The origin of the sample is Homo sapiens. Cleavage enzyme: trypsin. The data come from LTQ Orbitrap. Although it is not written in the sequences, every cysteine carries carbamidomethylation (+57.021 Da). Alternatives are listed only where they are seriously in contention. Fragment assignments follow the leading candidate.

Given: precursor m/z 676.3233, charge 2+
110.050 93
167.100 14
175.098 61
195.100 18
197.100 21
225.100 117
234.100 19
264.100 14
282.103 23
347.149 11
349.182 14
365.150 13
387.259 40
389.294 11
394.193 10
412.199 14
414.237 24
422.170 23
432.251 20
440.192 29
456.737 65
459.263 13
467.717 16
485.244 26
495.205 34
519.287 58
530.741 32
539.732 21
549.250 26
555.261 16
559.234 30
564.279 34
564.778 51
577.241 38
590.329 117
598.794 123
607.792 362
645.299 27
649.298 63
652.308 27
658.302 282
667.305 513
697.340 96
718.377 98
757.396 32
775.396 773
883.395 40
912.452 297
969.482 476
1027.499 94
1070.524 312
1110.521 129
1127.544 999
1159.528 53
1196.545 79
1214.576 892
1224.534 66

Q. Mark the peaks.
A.
  1127.544 y(12)
  1214.576 y(13)
  775.396 y(8)
  667.305 p-H2O²⁺
  969.482 y(10)
  607.792 y(13)²⁺
  1070.524 y(11)
  912.452 y(9)
  1110.521 y(12)-NH3
  598.794 y(13)-H2O²⁺
  225.100 b(2)
  590.329 y(6)
  718.377 y(7)
  1196.545 y(13)-H2O
  456.737 y(9)²⁺
  519.287 y(5)
  1159.528 b(13)-H2O
  577.241 b(6)
  564.279 y(12)²⁺
  495.205 b(11)-H2O²⁺
  757.396 y(8)-H2O
  530.741 b(12)-H2O²⁺
  559.234 b(6)-H2O
  440.192 b(5)
  549.250 a(6)
  485.244 y(10)²⁺
  414.237 y(4)-H2O
  422.170 b(5)-H2O
  197.100 a(2)
  539.732 b(12)²⁺
  432.251 y(4)
  555.261 y(12)-H2O²⁺
  365.150 b(4)-H2O

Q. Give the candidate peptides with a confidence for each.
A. HSGTGHGQASSAVR
Probability: 0.99

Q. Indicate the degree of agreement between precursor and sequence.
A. Since the calculated m/z is 676.3267, the error works out to -5.0 ppm.